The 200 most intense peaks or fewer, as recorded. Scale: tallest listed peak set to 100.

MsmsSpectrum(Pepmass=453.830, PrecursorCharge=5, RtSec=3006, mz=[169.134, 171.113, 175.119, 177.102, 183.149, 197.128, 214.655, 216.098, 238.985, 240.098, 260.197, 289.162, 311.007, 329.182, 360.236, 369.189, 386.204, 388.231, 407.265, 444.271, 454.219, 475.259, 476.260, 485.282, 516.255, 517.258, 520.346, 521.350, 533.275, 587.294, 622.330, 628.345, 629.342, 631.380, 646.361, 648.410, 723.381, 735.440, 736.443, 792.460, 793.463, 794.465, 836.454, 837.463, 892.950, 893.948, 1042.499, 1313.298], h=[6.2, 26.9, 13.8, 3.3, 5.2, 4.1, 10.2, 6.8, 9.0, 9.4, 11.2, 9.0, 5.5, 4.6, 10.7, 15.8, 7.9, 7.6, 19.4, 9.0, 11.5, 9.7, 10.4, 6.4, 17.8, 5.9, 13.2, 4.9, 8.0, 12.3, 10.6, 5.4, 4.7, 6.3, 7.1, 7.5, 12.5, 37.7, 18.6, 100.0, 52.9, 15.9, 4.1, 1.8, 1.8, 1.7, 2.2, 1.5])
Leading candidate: RPDFAQQQAMQQLTFDGKR - almost certain, 99%
Chemical formula: C97H153N31O30S
Intensity explained: 20%
Bond coverage: 10 of 18
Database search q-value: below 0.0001
Protein's organism: Mus musculus
Order not fixed by the main ion series: R1-D3, Q6-A9, M10-Q12, G17-K18
Fragment assignments: y1 (175.119), y3 (360.236), y4 (475.259), y5 (622.330), y6 (723.381), y7 (836.454), b3 (369.189), b4 (516.255), b5 (587.294), b9 (1042.499), b4 isotope (517.258), y7 isotope (837.463)
Likely also present: LGSQIFIK (2+, m/z 453.28): b2 (171.113), y2 (260.197), b4 (386.204), y3 (407.265), y4 (520.346), y5 (648.410), y6 (735.440), y7 (792.460)

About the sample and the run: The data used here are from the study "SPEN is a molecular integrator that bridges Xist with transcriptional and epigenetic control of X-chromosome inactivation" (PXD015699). The sample is from Mus musculus. Protease for the digest: trypsin. Recorded with HCD fragmentation (instrument: Q Exactive HF-X).